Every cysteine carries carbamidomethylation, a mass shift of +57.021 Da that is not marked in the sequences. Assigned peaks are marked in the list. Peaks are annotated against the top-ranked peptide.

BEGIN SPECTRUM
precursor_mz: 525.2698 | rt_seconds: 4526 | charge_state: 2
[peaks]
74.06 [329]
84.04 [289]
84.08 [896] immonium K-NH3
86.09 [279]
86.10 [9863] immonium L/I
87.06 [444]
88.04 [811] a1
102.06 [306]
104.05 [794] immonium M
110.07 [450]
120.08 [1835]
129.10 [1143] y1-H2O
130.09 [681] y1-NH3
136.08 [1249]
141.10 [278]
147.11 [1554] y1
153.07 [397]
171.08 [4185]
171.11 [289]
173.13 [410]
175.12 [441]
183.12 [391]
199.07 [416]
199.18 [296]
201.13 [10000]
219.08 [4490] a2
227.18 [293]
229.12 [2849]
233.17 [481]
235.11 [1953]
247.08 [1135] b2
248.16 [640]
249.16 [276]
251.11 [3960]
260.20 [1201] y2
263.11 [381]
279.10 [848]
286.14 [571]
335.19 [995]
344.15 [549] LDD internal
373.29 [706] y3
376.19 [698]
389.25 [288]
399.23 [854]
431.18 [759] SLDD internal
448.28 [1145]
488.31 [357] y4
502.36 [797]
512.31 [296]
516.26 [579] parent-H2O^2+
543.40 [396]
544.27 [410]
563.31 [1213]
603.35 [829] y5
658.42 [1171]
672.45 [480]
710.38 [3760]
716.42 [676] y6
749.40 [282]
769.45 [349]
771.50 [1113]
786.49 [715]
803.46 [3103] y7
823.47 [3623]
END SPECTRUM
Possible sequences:
#1 DMSLDDIIK, 99%
Formula: C44H76N10O17S; Calculated mass: 1048.5111 Da; Mass error: +13.3 ppm; Explained intensity: 36%; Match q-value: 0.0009; Observed mass: 1048.525 Da; Stretches of unproven order: D1-M2

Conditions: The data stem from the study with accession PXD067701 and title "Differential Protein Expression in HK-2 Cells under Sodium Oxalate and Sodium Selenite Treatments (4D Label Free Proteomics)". Sample from Homo sapiens. Experimental condition: strain: HK-2; material: cells; treatment: sodium oxalate. Digestion of the proteins employed trypsin. Fragmentation: HCD; instrument: Q Exactive.